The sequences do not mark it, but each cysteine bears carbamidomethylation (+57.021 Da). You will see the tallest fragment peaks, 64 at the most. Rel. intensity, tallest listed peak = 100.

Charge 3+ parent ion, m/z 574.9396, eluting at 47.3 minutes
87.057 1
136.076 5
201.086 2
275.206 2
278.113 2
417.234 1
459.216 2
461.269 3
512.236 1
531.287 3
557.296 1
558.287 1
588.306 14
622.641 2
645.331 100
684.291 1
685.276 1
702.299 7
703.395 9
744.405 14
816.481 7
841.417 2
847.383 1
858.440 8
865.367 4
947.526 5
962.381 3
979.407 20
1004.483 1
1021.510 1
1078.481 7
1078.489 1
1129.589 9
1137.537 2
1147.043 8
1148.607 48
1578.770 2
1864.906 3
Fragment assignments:
- 531.287: y4
- 588.306: y5 +G
- 645.331: y6 +G
- 744.405: y7 +V
- 858.440: y8 +N
- 1021.510: y9 +Y
- 459.216: b5
- 702.299: b7 +DQ
- 865.367: b8 +Y
- 979.407: b9 +N
- 1078.481: b10 +V
- 841.417: y8-NH3
- 1004.483: y9-NH3
- 684.291: b7-H2O
- 685.276: b7-NH3
- 962.381: b9-NH3
- 278.113: int. YN
- 136.076: imm. Y
Top candidate: VSSNADQYNVGGNEIR (90%)
Calculated monoisotopic mass: 1721.7969 Da | Explained intensity: 64% | Cleavages seen: 7 of 15 | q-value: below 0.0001 | Protein's organism: Pseudomonas fluorescens | Residues the ladder does not order: V1-A5, D6-Q7, N13-R16

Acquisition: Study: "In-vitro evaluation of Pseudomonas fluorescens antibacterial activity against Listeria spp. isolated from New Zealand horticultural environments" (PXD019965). Sample origin: Pseudomonas fluorescens. Sample details: material: cells; medium: BHI broth; time: 24 h growth; extract: whole-cell lysate, tryptic digest. Protease for the digest: trypsin. Data acquired on TripleTOF 6600.